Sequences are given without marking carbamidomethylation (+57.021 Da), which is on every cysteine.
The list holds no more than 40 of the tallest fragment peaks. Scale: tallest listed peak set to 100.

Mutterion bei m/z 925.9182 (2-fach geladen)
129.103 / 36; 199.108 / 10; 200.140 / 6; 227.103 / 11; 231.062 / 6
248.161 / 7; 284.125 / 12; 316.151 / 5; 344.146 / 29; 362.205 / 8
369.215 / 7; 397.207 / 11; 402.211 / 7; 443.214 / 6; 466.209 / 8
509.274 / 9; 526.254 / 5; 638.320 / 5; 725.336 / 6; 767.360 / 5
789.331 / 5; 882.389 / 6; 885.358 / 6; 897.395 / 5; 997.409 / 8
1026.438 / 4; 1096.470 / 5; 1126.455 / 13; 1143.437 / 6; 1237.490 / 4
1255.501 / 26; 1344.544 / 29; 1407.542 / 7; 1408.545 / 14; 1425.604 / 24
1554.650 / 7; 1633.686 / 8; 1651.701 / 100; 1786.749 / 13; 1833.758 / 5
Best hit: AKPEGLEEDDEEFNTK
Conf.: very high, 99%
Monoisotopic mass: 1849.8218 Da
Share of listed intensity explained: 66%
Protein match: Cytochrome bc1 complex Rieske iron-sulfur subunit (aioB, A0ABY3Z8I0)
Position in protein: 230-245
Neutral mass: 1849.822 Da
Order taken from the database: A1-K2, G5-L6, T15-K16
Fragment matches:
248.161 y_2
362.205 y_3
509.274 y_4
638.320 y_5
767.360 y_6
882.389 y_7
997.409 y_8
1126.455 y_9
1255.501 y_10
1425.604 y_12
1554.650 y_13
1651.701 y_14
200.140 b_2
129.103 y_1-H2O
1237.490 y_10-H2O
1633.686 y_14-H2O
199.108 internal PE-CO
227.103 internal PE
231.062 internal DD
284.125 internal PEG
397.207 internal PEGL
526.254 internal PEGLE

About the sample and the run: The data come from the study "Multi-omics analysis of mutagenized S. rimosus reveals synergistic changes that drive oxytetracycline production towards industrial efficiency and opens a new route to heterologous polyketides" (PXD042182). Species sampled: Streptomyces rimosus subsp. rimosus. Sample details: material: cells. Protein digestion was performed with trypsin. Analysis was carried out on Q Exactive HF. Peaks come from MaxQuant's processed lists, in which most multiply charged fragments are given as 1+.